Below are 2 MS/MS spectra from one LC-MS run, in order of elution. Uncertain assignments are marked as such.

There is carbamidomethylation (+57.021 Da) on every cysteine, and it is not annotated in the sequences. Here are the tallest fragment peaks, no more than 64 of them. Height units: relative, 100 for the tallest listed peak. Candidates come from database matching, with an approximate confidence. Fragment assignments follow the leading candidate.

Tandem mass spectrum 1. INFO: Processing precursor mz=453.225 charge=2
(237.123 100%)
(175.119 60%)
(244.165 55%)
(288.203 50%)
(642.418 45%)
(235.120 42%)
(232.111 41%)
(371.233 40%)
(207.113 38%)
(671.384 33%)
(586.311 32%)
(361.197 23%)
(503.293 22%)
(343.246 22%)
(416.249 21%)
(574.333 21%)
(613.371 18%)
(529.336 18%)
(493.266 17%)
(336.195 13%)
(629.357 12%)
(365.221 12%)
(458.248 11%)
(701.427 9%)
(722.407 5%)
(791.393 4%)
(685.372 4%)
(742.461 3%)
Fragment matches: -
Ranked matches: not identified
Observed mass: 904.435 Da

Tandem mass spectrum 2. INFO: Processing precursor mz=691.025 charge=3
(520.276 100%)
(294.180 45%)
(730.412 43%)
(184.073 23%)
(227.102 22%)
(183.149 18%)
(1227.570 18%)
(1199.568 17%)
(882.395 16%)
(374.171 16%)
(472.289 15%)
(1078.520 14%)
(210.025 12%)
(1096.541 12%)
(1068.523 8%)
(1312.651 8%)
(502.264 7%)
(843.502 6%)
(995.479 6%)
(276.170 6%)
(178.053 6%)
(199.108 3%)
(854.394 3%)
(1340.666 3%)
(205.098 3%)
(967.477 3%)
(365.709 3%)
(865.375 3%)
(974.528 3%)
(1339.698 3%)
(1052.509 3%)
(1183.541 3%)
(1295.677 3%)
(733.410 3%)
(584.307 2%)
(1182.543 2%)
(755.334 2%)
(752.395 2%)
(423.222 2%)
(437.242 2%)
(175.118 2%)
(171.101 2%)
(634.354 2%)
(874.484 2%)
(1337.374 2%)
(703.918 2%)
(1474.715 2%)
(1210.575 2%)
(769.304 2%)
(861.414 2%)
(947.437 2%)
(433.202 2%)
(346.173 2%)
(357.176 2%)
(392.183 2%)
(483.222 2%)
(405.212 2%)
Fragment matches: -
Ranked matches: unknown
Observed mass: 2070.053 Da

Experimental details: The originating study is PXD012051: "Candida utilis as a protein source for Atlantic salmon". Species of origin: Salmo salar. Atlantic salmon were fed a fishmeal control diet or diets with soybean meal and/or Candida utilis yeast to study distal intestine responses and plasma proteome changes. Plasma from four fish per diet (fishmeal, soybean meal, soybean meal plus 200 g/kg C. utilis, fishmeal plus 200 g/kg C. utilis) was sampled after 30 days of feeding and analysed by label-free proteomics. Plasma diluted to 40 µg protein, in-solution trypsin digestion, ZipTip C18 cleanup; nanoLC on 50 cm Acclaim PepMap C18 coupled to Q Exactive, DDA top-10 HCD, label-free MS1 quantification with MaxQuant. Sample conditions: material: blood plasma. Cleaved with trypsin. Data acquired on Q Exactive.